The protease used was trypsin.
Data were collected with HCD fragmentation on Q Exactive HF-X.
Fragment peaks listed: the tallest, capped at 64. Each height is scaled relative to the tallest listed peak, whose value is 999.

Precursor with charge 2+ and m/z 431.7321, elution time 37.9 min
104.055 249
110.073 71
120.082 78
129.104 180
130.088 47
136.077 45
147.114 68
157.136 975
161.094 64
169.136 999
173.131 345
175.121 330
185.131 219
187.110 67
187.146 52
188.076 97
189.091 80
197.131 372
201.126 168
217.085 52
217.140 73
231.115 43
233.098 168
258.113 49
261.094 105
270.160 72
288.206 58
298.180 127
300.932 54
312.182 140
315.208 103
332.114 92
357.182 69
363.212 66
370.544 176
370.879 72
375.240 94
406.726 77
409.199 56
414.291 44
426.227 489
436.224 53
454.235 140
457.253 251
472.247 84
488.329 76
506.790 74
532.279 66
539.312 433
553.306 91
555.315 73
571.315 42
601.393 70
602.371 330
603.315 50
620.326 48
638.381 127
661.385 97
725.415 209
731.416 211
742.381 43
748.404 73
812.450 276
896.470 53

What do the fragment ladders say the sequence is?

Precursor m/z = 431.7321, charge = 2+, neutral mass = 861.450 Da.

y series (read from the C-terminus; start 19.018, water plus a proton):
y1 175.121: +156.103 = R
y2 288.206: +113.085 = L/I
y3 375.240: +87.034 = S
y4 488.329: +113.089 = L/I
y5 602.371: +114.042 = N
y6 731.416: +129.045 = E
How far from the last y ion to MH+? 131.04 = M

Peptide matched to the spectrum: MENLSIR, computed mass 861.438 Da. The ladders do not distinguish L from I.

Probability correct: 99%
Annotated peaks: {"104.055": "Imm-M", "175.121": "y1", "233.098": "a2", "261.094": "b2", "288.206": "y2", "375.240": "y3", "488.329": "y4", "602.371": "y5", "731.416": "y6"}
Likely interfering peptide: AIPVTSSVINHR/3 at m/z 431.92, with b2 185.131, y2 312.182, y3 426.227, y4 539.312, y5 638.381, y6 725.415, y7 812.450